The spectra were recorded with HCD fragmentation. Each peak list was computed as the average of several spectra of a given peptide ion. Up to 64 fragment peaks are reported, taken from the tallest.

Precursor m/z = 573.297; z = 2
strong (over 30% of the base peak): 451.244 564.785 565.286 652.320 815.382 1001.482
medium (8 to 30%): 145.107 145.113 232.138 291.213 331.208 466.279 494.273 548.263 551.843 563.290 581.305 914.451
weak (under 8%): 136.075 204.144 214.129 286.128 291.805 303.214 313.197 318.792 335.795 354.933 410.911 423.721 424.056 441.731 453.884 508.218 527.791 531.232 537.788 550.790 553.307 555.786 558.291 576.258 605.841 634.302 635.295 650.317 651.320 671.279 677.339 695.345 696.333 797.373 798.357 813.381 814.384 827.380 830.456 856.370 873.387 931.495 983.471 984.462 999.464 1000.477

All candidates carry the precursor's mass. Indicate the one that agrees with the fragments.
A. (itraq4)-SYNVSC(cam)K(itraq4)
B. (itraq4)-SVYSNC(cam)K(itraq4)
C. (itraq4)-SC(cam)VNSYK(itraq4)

(B)
b and y ions matched to peaks: 5 for A, 11 for B and 3 for C.

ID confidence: confident
Marked peaks: 136.075 (immonium Y); 145.107 (tag ion); 204.144 (a1); 232.138 (b1); 291.213 (y1); 303.214 (a2); 313.197 (b2-H2O); 331.208 (b2); 451.244 (y2); 466.279 (a3); 494.273 (b3); 548.263 (y3-NH3); 553.307 (a4); 563.290 (b4-H2O); 564.785 (parent-NH3²⁺); 565.286 (y3); 581.305 (b4); 634.302 (y4-H2O); 635.295 (y4-NH3); 652.320 (y4); 677.339 (b5-H2O); 695.345 (b5); 797.373 (y5-H2O); 798.357 (y5-NH3); 815.382 (y5); 914.451 (y6)